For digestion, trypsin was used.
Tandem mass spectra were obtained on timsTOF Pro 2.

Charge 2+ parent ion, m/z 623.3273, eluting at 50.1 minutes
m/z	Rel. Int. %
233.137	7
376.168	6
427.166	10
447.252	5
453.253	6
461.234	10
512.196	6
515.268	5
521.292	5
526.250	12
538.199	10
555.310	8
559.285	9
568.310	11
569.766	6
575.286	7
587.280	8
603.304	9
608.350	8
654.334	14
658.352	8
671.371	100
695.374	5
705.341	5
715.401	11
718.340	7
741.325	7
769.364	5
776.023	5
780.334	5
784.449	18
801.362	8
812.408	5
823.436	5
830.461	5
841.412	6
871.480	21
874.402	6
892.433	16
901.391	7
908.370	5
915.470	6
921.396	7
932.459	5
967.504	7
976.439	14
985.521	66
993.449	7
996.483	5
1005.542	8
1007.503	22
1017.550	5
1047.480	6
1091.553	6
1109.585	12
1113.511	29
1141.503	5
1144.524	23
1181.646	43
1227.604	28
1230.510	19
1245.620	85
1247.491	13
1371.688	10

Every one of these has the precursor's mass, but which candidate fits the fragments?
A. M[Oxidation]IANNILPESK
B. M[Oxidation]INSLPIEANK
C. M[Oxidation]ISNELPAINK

The answer is B, M[Oxidation]INSLPIEANK. Totals of matched b and y ions: 1 for A, 6 for B and 2 for C.

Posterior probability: 0.99
Fragment assignments: 461.234 [y4], 575.286 [b5], 654.334 [b6-H2O], 671.371 [y6], 784.449 [y7], 871.480 [y8], 967.504 [b9-H2O], 985.521 [b9]